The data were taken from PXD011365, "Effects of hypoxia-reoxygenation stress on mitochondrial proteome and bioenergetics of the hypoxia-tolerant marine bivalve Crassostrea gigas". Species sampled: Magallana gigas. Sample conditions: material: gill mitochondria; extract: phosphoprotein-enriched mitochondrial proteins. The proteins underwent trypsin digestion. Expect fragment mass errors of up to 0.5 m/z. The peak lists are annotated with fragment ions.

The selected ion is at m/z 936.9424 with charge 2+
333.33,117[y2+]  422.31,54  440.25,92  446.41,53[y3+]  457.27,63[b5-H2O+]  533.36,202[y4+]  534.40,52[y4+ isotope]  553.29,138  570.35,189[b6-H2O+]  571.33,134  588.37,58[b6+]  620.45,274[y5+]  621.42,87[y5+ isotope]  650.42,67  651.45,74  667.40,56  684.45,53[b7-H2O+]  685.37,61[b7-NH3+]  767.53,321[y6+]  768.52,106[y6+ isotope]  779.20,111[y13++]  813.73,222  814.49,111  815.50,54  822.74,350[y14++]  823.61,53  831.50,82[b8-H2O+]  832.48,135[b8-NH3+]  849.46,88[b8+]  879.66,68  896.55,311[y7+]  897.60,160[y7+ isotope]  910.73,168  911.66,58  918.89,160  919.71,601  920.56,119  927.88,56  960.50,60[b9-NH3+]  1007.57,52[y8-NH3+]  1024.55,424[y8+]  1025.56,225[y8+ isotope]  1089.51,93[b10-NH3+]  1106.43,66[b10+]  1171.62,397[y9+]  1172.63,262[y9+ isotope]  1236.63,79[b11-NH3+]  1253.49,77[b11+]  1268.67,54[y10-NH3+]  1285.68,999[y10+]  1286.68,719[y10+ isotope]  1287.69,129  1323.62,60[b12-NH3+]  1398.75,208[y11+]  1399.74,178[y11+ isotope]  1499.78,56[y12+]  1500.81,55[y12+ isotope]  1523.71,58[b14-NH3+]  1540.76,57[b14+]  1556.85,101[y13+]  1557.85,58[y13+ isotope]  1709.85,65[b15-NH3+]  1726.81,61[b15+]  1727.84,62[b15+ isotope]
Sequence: DNSGTINFQEFSSLWK [0.99]
Calculated monoisotopic mass: 1871.8690 Da
Error: +0.7 ppm
Explained intensity: 75%
Measured neutral mass: 1871.870 Da